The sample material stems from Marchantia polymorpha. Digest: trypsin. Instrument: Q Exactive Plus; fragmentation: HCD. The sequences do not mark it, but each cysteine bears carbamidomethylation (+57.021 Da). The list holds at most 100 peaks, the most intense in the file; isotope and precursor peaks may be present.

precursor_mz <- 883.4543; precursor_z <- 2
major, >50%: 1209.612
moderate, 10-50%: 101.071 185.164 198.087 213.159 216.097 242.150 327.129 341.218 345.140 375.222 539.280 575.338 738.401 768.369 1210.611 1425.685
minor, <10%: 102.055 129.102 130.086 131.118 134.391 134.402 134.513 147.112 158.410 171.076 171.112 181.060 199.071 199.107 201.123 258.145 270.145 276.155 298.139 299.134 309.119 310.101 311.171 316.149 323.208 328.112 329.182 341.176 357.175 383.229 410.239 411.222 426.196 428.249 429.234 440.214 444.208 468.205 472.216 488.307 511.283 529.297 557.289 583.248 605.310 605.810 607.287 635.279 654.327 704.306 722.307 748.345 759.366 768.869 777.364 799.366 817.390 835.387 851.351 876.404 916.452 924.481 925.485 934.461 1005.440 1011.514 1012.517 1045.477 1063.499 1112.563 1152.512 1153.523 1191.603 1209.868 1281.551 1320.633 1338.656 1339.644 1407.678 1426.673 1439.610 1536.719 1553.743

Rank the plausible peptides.
VIQSEPTSWYSIVEK
Certainty: 99%

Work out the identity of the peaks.
Imm-Q: 101.071
Imm-E: 102.055
y1-H2O: 129.102
y1-NH3: 130.086
y1: 147.112
int(PT-CO): 171.112
a2: 185.164
int(QS-H2O): 198.087
int(PT): 199.107
int(SI): 201.123
b2: 213.159
int(QS): 216.097
int(IQ): 242.150
y2-H2O: 258.145
y2: 276.155
int(IQS-H2O): 311.171
b3-H2O: 323.208
int(QSE-H2O): 327.129
int(IQS): 329.182
b3: 341.218
int(QSE): 345.140
y3: 375.222
b4-H2O: 410.239
b4-NH3: 411.222
b4: 428.249
int(SIVE): 429.234
int(PTSW): 472.216
y4: 488.307
a5: 529.297
b5-H2O: 539.280
b5: 557.289
y5: 575.338
y10 2+: 605.310
y10 2+ iso1: 605.810
int(PTSWY): 635.279
y6: 738.401
y13-H2O 2+: 768.369
y13-H2O 2+ iso1: 768.869
y7: 924.481
y7 iso1: 925.485
y8: 1011.514
y8 iso1: 1012.517
y9: 1112.563
y10-H2O: 1191.603
y10: 1209.612
y10 iso1: 1210.611
y11-H2O: 1320.633
y11: 1338.656
y12-H2O: 1407.678
y12: 1425.685
y13-NH3: 1536.719
y13: 1553.743
Likely also present: LVISAEFEGASEENAAK, 2+, precursor 882.93. Ions: y7 748.345, y9 876.404, y10 1005.440, y11 1152.512, y12 1281.551